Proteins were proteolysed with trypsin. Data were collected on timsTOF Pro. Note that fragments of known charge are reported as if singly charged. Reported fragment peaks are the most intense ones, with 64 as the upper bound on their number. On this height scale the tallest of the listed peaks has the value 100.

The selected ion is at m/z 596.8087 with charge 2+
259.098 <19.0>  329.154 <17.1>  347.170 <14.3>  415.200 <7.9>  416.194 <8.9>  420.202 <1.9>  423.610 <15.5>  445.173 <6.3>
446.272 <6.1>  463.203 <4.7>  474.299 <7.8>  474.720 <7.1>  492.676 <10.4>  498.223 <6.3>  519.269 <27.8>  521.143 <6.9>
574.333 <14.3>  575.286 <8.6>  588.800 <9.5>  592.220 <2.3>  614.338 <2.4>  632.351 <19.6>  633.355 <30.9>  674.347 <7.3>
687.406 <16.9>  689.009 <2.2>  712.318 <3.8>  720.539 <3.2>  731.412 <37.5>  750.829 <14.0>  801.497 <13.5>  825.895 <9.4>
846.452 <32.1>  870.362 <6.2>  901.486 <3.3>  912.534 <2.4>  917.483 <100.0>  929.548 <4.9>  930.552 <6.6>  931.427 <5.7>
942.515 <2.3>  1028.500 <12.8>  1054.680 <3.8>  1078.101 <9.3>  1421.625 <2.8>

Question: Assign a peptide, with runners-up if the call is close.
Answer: FQADVLSAWR
Match probability: 0.99

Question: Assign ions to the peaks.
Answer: [(519.27, "y4"), (632.35, "y5"), (731.41, "y6"), (846.45, "y7"), (917.48, "y8"), (347.17, "b3"), (674.35, "b6"), (614.34, "y5-H2O"), (1028.50, "y9-NH3"), (445.17, "b4-NH3")]

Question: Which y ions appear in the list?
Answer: y4, y5, y6, y7 and y8.